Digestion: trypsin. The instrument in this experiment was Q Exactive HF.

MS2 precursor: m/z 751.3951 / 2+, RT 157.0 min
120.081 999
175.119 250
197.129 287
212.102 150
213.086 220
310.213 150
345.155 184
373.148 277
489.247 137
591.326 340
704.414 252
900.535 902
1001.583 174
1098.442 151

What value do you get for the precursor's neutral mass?
1500.776 Da; that is (m/z − 1.00728) times 2.

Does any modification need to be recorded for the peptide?
Yes; cyclisation to pyroglutamate on the N-terminus.

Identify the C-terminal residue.
Arginine, symbol R.

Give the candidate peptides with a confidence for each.
[-17.0265]-QNFQTPVIMLTAR - 0.99

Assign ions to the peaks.
mz,ion
120.081,immonium F
900.535,y8
591.326,y5
197.129,int. PV
373.148,b3
704.414,y6
175.119,y1
345.155,a3
1001.583,y9
310.213,int. PVI

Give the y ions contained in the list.
y1, y5, y6, y8 and y9.

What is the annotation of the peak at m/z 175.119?
m/z 175.119: y1, the last residue (R), charge 1+.

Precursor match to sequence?
m/z calculated: 751.3952. Resulting error: -0.2 ppm.